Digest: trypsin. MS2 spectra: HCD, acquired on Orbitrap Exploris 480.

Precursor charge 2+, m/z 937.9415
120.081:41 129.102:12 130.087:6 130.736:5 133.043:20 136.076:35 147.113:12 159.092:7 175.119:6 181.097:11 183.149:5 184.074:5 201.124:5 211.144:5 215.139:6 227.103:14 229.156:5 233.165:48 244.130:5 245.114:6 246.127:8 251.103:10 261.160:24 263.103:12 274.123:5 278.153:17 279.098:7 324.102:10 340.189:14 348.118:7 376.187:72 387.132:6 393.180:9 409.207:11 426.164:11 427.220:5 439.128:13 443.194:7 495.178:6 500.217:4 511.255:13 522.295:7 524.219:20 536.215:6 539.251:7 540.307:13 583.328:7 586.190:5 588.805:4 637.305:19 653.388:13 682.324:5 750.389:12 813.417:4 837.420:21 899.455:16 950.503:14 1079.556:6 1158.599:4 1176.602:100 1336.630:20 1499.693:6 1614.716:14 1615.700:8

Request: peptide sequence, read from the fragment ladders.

With a charge of 2+, the precursor at m/z 937.9415 amounts to 1873.868 Da as a neutral molecule.

Here is the y series, read from the C-terminus and starting from water plus a proton (19.018):
y1 147.113: +128.095 = K
y2 278.153: +131.040 = M
y3 393.180: +115.027 = D
y4 524.219: +131.039 = M
y5 637.305: +113.086 = L/I
y6 750.389: +113.084 = L/I
y7 837.420: +87.031 = S
y8 950.503: +113.083 = L/I
y9 1079.556: +129.053 = E
y10 1176.602: +97.046 = P
y11 1336.630: +160.028 = C(+57.02)
y12 1499.693: +163.063 = Y
y13 1614.716: +115.023 = D
From the last y ion to the intact peptide (MH+): 260.16 = tentatively F + L/I, order unknown

b series, read from the N-terminus, beginning at a proton (1.007):
b2 261.160: +260.153 = tentatively F + L/I, order unknown
b3 376.187: +115.027 = D
b4 539.251: +163.064 = Y

These steps get as far as {260.153}DYC(+57.02)PELSLLMDMK, leaving the gaps open. Leu and Ile weigh the same, so both are written L.

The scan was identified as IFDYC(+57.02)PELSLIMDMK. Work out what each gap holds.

Gap 260.153 -> IF (260.152)
Calculated mass 1873.866 Da; observed 1873.868 Da.

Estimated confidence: 99%
Matched peaks: {"y1": 147.11, "y2": 278.15, "y3": 393.18, "y4": 524.22, "y5": 637.31, "y6": 750.39, "y7": 837.42, "y8": 950.50, "y9": 1079.56, "y10": 1176.60, "y10^2": 588.81, "y11": 1336.63, "y12": 1499.69, "y13": 1614.72, "b2": 261.16, "b3": 376.19, "b4": 539.25, "y1-18": 129.10, "y1-17": 130.09, "y10-18": 1158.60, "a2": 233.17, "a4": 511.26, "internal LS": 201.12, "internal PE": 227.10, "internal DY-28": 251.10, "internal FD": 263.10, "internal DY": 279.10, "internal YC(+57.02)": 324.10, "internal PEL": 340.19, "internal C(+57.02)PE": 387.13, "internal FDY": 426.16, "internal PELS": 427.22, "internal DYC(+57.02)": 439.13, "internal C(+57.02)PEL": 500.22, "internal PELSLI": 653.39, "immonium F": 120.08, "immonium C(cam)": 133.04, "immonium Y": 136.08}